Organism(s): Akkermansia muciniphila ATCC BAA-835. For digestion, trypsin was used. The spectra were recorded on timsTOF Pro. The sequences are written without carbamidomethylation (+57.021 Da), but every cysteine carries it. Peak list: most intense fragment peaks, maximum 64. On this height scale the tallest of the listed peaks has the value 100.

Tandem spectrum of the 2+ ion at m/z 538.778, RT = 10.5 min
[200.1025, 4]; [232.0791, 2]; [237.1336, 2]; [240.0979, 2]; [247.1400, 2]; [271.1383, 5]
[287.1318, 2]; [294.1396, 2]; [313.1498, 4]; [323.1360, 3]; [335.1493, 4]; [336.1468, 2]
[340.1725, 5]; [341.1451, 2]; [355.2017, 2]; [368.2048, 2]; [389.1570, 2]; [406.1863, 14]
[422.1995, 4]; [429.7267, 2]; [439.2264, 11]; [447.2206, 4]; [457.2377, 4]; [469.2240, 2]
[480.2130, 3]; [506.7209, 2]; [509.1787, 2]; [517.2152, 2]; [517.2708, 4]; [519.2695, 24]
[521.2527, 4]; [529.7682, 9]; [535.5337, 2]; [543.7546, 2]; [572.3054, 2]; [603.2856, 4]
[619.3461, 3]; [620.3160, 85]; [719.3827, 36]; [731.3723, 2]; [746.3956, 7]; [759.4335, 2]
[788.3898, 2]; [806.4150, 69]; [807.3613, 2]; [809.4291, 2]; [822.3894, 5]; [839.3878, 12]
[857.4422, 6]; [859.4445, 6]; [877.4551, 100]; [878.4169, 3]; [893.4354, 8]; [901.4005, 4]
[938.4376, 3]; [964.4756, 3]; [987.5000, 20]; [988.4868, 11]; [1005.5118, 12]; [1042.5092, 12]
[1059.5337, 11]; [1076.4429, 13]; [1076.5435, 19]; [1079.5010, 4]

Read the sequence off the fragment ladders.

For precursor m/z 538.778 and charge 2+: neutral mass 1075.541 Da.

Series: y; read from: C-terminus; start: water plus a proton (19.018):
y2 335.1493: +316.1315 = possibly C(+57.02) + R (order not shown)
y3 406.1863: +71.0370 = A
y4 519.2695: +113.0832 = L/I
y5 620.3160: +101.0465 = T
y6 719.3827: +99.0667 = V
y7 806.4150: +87.0323 = S
y8 877.4551: +71.0401 = A
y9 1005.5118: +128.0567 = Q
Delta (MH+ - last y): 71.04 = A

Beginning at a proton (1.007), read the b ions from the N-terminus:
b2 200.1025: +199.0952 = possibly A + Q (order not shown)
b3 271.1383: +71.0358 = A
b5 457.2377: +186.0994 = possibly S + V (order not shown)

These steps get as far as AQASVTLA(316.1315 Da), leaving the gaps open. L is written for L/I.

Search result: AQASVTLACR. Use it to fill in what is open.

The gap of 316.1315 is C[Carbamidomethyl]R, calculated 316.132.
Total: 1075.544 Da calculated, 1075.541 Da from the precursor.

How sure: very strong
Fragment annotation: y8 at 877.4551; y5 at 620.3160; y7 at 806.4150; y6 at 719.3827; y4 at 519.2695; y9-H2O at 987.5000; parent at 1076.5435; y3 at 406.1863; y9 at 1005.5118; y8^2 at 439.2264; y9-NH3 at 988.4868; parent-H2O^2 at 529.7682; y8-H2O at 859.4445; b3 at 271.1383; b2 at 200.1025; y5-NH3 at 603.2856; y2 at 335.1493; b5 at 457.2377; y3-NH3 at 389.1570; b4-NH3 at 341.1451; internal-QAS at 287.1318